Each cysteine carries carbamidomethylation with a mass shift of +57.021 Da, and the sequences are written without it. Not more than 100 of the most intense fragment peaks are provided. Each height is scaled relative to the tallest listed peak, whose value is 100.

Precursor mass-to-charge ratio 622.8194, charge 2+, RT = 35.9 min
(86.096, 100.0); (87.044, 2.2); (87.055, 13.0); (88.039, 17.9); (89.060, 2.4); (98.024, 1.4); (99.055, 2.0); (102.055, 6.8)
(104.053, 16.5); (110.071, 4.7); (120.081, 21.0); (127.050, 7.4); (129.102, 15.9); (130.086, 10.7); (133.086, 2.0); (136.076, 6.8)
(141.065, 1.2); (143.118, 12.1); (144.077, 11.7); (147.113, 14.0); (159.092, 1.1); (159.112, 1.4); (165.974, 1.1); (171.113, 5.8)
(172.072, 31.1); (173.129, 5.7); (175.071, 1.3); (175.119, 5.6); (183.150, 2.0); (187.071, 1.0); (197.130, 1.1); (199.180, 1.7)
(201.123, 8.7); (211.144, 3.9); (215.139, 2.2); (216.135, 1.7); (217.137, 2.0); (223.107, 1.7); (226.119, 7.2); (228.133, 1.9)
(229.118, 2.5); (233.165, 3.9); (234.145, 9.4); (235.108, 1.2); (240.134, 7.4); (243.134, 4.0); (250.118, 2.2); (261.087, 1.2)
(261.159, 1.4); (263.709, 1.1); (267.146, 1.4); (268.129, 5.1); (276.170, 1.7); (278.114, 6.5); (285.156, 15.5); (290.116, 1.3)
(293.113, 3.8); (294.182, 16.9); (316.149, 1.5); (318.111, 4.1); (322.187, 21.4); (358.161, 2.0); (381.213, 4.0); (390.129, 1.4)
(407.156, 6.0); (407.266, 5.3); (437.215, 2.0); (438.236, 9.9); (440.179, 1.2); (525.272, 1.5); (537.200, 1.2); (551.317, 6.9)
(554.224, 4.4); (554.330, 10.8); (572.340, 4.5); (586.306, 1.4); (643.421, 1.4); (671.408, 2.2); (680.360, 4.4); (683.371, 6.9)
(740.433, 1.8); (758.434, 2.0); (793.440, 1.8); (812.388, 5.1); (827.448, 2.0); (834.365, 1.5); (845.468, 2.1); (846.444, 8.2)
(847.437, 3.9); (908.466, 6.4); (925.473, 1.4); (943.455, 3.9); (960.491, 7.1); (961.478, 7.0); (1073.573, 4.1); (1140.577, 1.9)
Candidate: NGLNYEFLFK (prob. 0.99)
Modified residues: none
Formula: C60H85N13O16
Calculated monoisotopic mass: 1243.6237 Da
Precursor error: +0.4 ppm
Explained intensity: 60%
Bond coverage: 8 of 9
Fragment annotation:
- immonium L/I, 86.096
- a1, 87.055
- immonium E, 102.055
- immonium F, 120.081
- y1-18, 129.102
- y1-17, 130.086
- immonium Y, 136.076
- GL-28 internal, 143.118
- a2, 144.077
- y1, 147.113
- GL internal, 171.113
- b2, 172.072
- LN internal, 228.133
- FL-28 internal, 233.165
- NY-28 internal, 250.118
- FL internal, 261.159
- b3-18, 267.146
- b3-17, 268.129
- y2-18, 276.170
- NY internal, 278.114
- b3, 285.156
- YE internal, 293.113
- y2, 294.182
- NYE internal, 407.156
- y3, 407.266
- YEF internal, 440.179
- NYEF internal, 554.224
- y4, 554.330
- y5, 683.371
- y6, 846.444
- y7-17, 943.455
- y7, 960.491
- y8, 1073.573
Further peaks fit a co-eluting peptide: KGVSLSVSSLDLEIGFSK [z=3] - y2 234.145, y3 381.213, y4 438.236, y5 551.317, b6 572.340, b7 671.408, y6 680.360, b9 845.468

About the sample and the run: Sample conditions: organism: Helicobacter pylori. The digest was prepared with trypsin.